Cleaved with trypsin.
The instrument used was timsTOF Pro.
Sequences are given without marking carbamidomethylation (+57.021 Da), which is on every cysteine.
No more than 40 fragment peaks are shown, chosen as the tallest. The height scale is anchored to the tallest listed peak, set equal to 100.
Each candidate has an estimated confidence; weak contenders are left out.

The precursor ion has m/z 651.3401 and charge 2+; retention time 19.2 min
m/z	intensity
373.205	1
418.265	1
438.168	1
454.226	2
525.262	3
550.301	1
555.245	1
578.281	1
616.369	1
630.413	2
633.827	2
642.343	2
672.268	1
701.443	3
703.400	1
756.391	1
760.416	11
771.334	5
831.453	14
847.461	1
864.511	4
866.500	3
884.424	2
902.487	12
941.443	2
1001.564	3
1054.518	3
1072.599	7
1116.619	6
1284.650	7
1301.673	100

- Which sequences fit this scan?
  GQDHYAVLGITK (high, 99%)

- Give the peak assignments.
  418.265 [y4], 438.168 [b4], 550.301 [y10-NH3 2+], 578.281 [b11 2+], 630.413 [y6], 642.343 [parent-H2O 2+], 672.268 [b6], 701.443 [y7], 771.334 [b7], 864.511 [y8], 884.424 [b8], 941.443 [b9], 1001.564 [y9], 1054.518 [b10], 1116.619 [y10], 1301.673 [parent]

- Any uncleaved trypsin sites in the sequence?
  The peptide contains none.

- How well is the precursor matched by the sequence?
  Taking 651.3461 as the calculated m/z, the error equals -9.1 ppm.